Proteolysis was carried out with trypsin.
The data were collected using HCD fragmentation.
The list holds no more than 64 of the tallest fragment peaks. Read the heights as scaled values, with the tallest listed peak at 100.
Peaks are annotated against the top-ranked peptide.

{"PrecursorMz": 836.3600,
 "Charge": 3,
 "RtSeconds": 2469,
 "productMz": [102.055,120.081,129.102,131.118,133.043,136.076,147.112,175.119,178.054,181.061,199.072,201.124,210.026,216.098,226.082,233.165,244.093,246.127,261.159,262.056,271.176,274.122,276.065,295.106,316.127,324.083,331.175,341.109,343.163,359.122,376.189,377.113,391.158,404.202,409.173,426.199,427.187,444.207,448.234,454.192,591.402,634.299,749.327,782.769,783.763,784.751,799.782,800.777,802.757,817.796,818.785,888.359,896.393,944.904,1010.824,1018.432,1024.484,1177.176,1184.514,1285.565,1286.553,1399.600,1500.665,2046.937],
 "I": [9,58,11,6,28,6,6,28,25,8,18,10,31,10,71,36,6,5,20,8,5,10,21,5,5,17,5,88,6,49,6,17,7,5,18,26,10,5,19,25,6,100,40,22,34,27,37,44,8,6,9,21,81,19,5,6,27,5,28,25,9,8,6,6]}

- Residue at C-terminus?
  Residue: arginine (R).

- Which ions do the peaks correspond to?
  634.299: y5
341.109: b3-H2O
896.393: y7
226.082: b2-H2O
120.081: Imm-F
359.122: b3
749.327: y6
233.165: int(LF-CO)
133.043: Imm-C(cam)
1184.514: y9
175.119: y1
1024.484: y8
454.192: b4-H2O
1285.565: y10
276.065: int(C[Carbamidomethyl]D)
888.359: y14(2+)
261.159: int(LF)
944.904: y15(2+)
448.234: y3
377.113: int(C[Carbamidomethyl]DT)
274.122: int(LC[Carbamidomethyl])
216.098: a2
102.055: a1
1399.600: y11
343.163: int(NDL)
1500.665: y12
376.189: int(DLF)
1018.432: y16(2+)
244.093: b2
271.176: y2-NH3
246.127: int(LC[Carbamidomethyl]-CO)

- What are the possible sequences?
  ENDLFLC[Carbamidomethyl]DTNTC[Carbamidomethyl]KFDGEC[Carbamidomethyl]LR (0.99)

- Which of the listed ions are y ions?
  y1, y3, y5, y6, y7, y8, y9, y10, y11, y12, y14, y15 and y16.

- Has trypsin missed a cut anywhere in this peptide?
  1 missed, following K13.